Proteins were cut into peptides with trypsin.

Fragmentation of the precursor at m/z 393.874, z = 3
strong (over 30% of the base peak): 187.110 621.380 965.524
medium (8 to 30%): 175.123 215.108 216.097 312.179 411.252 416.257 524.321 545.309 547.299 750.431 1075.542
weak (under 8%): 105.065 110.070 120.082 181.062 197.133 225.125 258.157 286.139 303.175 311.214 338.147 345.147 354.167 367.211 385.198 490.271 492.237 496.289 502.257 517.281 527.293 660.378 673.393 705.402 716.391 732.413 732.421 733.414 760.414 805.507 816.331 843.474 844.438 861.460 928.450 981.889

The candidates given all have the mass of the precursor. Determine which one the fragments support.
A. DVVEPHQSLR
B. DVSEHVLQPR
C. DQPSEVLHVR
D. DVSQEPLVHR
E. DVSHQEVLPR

D, peptide DVSQEPLVHR. Matches (b and y ions) = 3 for A, 3 for B, 3 for C, 8 for D and 3 for E.

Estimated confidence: 99%
Interpreted peaks:
- Imm-H, 110.07
- y1, 175.12
- a2, 187.11
- b2, 215.11
- int. SQ, 216.10
- y2, 312.18
- int. SQE, 345.15
- y6-17^2, 367.21
- y3, 411.25
- y4, 524.32
- y5, 621.38
- y6-18, 732.41
- y6-17, 733.41
- y6, 750.43
- y7-17, 861.46
- y8, 965.52